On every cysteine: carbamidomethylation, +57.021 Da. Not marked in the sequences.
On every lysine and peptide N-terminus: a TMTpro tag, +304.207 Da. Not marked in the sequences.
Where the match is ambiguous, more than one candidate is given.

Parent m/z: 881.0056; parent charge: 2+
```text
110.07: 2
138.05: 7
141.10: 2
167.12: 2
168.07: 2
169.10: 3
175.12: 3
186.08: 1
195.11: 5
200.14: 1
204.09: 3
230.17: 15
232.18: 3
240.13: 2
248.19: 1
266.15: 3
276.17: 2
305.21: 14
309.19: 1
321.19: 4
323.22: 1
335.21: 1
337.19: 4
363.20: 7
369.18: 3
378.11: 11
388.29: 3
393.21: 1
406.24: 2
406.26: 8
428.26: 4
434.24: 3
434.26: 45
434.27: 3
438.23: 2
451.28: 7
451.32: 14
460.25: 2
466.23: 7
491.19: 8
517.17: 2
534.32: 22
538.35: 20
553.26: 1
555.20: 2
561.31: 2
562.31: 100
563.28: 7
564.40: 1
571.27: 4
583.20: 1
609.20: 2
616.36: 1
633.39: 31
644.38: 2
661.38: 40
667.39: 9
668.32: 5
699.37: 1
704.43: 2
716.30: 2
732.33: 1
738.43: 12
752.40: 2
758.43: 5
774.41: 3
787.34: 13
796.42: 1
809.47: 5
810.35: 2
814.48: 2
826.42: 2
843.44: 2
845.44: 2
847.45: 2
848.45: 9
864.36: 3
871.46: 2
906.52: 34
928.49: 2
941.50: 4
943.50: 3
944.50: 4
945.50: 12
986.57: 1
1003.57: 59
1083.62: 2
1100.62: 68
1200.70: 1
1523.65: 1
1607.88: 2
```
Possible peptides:
- EQVPPPAAESK, probability 99%
PTMs: only the fixed ones | Elemental formula: C66[13C]14H131N15[15N]4O24 | Calculated monoisotopic mass: 1759.9965 Da | Precursor error: +0.1 ppm | Backbone bonds with an ion: 10 of 10 | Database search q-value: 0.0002 | Neutral mass: 1759.997 Da | Order not shown by the fragments: none
What each peak is: {"int PA-CO": 141.10, "int PP-CO": 167.12, "int PA": 169.10, "int PP": 195.11, "int PAA": 240.13, "int PPA": 266.15, "cleaved tag": 305.21, "int PPAA": 337.19, "int PPPA": 363.20, "int PAAE": 369.18, "a1": 406.26, "int PPPAA": 434.24, "b1": 434.26, "y1": 451.32, "int PPAAE": 466.23, "a2": 534.32, "y2": 538.35, "int PPAAES": 553.26, "b2": 562.31, "int PPPAAE": 563.28, "a3": 633.39, "b3": 661.38, "y3": 667.39, "y4": 738.43, "b4": 758.43, "y5": 809.47, "y6": 906.52, "y7": 1003.57, "y8": 1100.62}

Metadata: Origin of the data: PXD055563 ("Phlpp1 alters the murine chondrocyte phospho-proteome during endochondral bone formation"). The sample under study is from Mus musculus. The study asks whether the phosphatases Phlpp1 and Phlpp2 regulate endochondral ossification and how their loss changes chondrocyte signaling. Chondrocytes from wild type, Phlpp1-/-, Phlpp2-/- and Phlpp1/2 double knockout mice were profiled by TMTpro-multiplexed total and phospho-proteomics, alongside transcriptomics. The sample: material: chondrocytes; extract: total protein (unenriched); fraction: 07. The digestion used trypsin. Acquisition instrument: Orbitrap Fusion Lumos.